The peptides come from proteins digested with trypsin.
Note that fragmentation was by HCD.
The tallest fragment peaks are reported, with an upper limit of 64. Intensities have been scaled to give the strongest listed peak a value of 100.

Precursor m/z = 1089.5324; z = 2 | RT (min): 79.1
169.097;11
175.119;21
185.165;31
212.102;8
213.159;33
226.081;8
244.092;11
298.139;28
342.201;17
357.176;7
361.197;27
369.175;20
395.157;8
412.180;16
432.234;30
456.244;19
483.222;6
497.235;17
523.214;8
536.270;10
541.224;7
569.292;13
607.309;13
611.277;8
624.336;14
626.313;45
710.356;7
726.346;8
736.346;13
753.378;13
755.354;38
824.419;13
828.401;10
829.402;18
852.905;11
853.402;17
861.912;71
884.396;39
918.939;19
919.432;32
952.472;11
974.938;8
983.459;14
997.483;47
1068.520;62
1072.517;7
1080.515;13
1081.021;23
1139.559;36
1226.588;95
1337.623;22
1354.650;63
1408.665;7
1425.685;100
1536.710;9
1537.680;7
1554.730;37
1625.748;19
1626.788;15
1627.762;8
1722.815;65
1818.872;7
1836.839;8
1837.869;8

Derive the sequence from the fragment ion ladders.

Charge 2+ and m/z 1089.5324 put the neutral mass of the precursor at 2177.050 Da.

y series, read from the C-terminus, beginning at water plus a proton (19.018):
y1 175.119: +156.101 = R
y2 361.197: +186.078 = W
y3 432.234: +71.037 = A
y4 569.292: +137.058 = H
y5 626.313: +57.021 = G
y6 755.354: +129.041 = E
y7 884.396: +129.042 = E
y8 997.483: +113.087 = L/I
y9 1068.520: +71.037 = A
y10 1139.559: +71.039 = A
y11 1226.588: +87.029 = S
y12 1354.650: +128.062 = Q
y13 1425.685: +71.035 = A
y14 1554.730: +129.045 = E
y15 1625.748: +71.018 = A
y16 1722.815: +97.067 = P
y17 1836.839: +114.024 = N
Last y ion to MH+: 341.22 = a gap (residues unknown)

b ions read from the N-terminal end; the starting point is a proton (1.007):
b2 213.159: +212.152 = a gap that could be L/I + V
b3 342.201: +129.042 = E
b4 456.244: +114.043 = N
b6 624.336: +168.092 = a gap that could be A + P
b7 753.378: +129.042 = E
b8 824.419: +71.041 = A
b9 952.472: +128.053 = Q

Combined: [212.152]ENPAEAQSAALEEGHAWR. These steps give only the mass of each gap. Mass does not tell L from I, so L stands for either.

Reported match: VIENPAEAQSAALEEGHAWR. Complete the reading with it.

The gap of 212.152 is VI, calculated 212.152.
Whole peptide: calculated 2177.050 Da, measured 2177.050.

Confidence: firm
Ion assignments:
169.097,int. PA
175.119,y1
185.165,a2
212.102,int. NP
213.159,b2
226.081,int. EN-H2O
244.092,int. EN
298.139,int. PAE
342.201,b3
357.176,int. IEN
361.197,y2
369.175,int. PAEA
412.180,int. ENPA
432.234,y3
456.244,b4
497.235,int. PAEAQ
536.270,b5-NH3
569.292,y4
607.309,b6-NH3
624.336,b6
626.313,y5
736.346,b7-NH3
753.378,b7
755.354,y6
824.419,b8
852.905,y16-H2O++
853.402,y16-NH3++
861.912,y16++
884.396,y7
918.939,y17++
952.472,b9
974.938,y18-NH3++
983.459,y18++
997.483,y8
1068.520,y9
1080.515,precursor-H2O++
1081.021,precursor-NH3++
1139.559,y10
1226.588,y11
1337.623,y12-NH3
1354.650,y12
1408.665,y13-NH3
1425.685,y13
1536.710,y14-H2O
1537.680,y14-NH3
1554.730,y14
1625.748,y15
1722.815,y16
1818.872,y17-H2O
1836.839,y17